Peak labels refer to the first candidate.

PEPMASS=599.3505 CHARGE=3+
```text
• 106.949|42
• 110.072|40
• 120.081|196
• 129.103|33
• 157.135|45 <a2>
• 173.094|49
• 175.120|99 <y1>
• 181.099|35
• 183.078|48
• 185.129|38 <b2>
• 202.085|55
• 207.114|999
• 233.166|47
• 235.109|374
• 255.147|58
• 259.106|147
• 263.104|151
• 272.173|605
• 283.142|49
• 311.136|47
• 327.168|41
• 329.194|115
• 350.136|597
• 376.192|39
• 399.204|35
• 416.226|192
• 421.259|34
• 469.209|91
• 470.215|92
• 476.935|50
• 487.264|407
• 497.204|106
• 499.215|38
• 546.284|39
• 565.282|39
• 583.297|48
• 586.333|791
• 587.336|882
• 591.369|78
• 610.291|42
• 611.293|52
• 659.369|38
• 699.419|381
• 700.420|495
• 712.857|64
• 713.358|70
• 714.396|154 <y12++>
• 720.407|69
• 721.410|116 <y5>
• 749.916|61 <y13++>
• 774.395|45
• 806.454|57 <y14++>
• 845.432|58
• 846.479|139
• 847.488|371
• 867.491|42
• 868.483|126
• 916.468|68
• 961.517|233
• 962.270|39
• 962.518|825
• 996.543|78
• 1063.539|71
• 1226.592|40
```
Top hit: ALLAPQAEPLANYLRR [90%]
Calculated mass: 1795.0105 Da | Bond coverage: 5 of 15 | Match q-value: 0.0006 | Observed mass: 1795.030 Da | Order not fixed by the main ion series: A1-L2, P5-A11, N12-R15
Likely also present: SFDFIVASGPR (2+), giving 235.109 is b2, 272.173 is y2, 329.194 is y3, 350.136 is b3, 416.226 is y4, 487.264 is y5, 497.204 is b4, 586.333 is y6, 610.291 is b5, 699.419 is y7, 961.517 is y9

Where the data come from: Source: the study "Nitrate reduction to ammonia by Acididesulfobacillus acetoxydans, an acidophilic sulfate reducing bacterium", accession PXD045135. The analysed material came from Acididesulfobacillus acetoxydans. Recorded for this sample: strain: DSM 29876; material: cells; medium: anoxic basal medium with glycerol and yeast extract; time: mid-exponential phase; treatment: nitrate as electron acceptor (20 mM nitrate). The proteins were cleaved with trypsin. Spectra were acquired by HCD fragmentation; the instrument was Orbitrap Exploris 480.